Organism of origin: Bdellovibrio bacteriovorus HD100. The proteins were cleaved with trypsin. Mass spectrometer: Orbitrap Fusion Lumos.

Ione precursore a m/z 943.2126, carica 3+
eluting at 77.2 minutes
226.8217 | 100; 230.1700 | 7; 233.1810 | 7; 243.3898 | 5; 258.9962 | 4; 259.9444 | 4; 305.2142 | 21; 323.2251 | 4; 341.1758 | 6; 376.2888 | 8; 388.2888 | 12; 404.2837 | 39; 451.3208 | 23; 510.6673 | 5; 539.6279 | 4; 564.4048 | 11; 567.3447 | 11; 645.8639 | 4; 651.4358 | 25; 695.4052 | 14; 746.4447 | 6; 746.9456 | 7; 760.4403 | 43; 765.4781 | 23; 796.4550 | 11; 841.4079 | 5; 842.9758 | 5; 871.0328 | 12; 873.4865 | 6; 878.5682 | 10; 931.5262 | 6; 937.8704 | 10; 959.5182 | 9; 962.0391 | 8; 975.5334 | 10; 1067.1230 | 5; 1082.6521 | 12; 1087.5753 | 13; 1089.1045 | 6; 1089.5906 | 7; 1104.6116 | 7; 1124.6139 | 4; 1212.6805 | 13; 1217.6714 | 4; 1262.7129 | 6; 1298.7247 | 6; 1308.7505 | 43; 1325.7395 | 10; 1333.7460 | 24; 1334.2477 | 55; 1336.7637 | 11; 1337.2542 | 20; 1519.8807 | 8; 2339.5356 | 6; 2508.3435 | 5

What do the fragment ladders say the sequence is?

At charge 3+, a precursor m/z of 943.2126 gives a neutral mass of 2826.616 Da.

y series, read from the C-terminus, starting from water plus a proton (19.018):
y1 451.3208: +432.3030 = K(+304.21)
y2 564.4048: +113.0840 = L/I
y3 651.4358: +87.0310 = S
y4 765.4781: +114.0423 = N
y5 878.5682: +113.0901 = L/I
y7 1082.6521: +204.0839 = possibly F + G (order not shown)
y9 1308.7505: +226.0984 = possibly E + P (order not shown)
Subtract the last y ion from the whole peptide (MH+): 1518.87 = a stretch of undetermined residues

b series read N-terminus first; origin at a proton (1.007):
b1 404.2837: +403.2764 = V with the terminal +304.21
b2 567.3447: +163.0610 = Y
b3 695.4052: +128.0605 = Q
b4 796.4550: +101.0498 = T
b5 959.5182: +163.0632 = Y
b6 1087.5753: +128.0571 = Q
b7 1519.8807: +432.3054 = K(+304.21)

Putting the steps together: [+304.2071]-VYQTYQK[+304.2071][226.0984 Da][204.0839 Da]LNSLK[+304.2071]. This is not a full sequence. L is written for L/I.

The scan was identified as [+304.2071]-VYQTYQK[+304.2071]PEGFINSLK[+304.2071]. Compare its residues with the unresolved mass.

PE weighs 226.095, for the gap of 226.0984.
GF weighs 204.090, for the gap of 204.0839.
The whole peptide comes to 2826.610 Da, against 2826.616 measured.

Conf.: 0.99
Identified fragments: y(1) 451.32, y(2) 564.40, y(3) 651.44, y(4) 765.48, y(5) 878.57, y(7) 1082.65, y(9) 1308.75, y(10)²⁺ 871.03, y(13)²⁺ 1067.12, y(15)²⁺ 1212.68, b(1) 404.28, b(2) 567.34, b(3) 695.41, b(4) 796.46, b(5) 959.52, b(6) 1087.58, b(7) 1519.88, b(7)²⁺ 760.44, b(9)²⁺ 873.49, b(11)²⁺ 975.53, b(13)²⁺ 1089.10, y(9)-H2O²⁺ 645.86, a(1) 376.29, a(5) 931.53, tag ion 305.21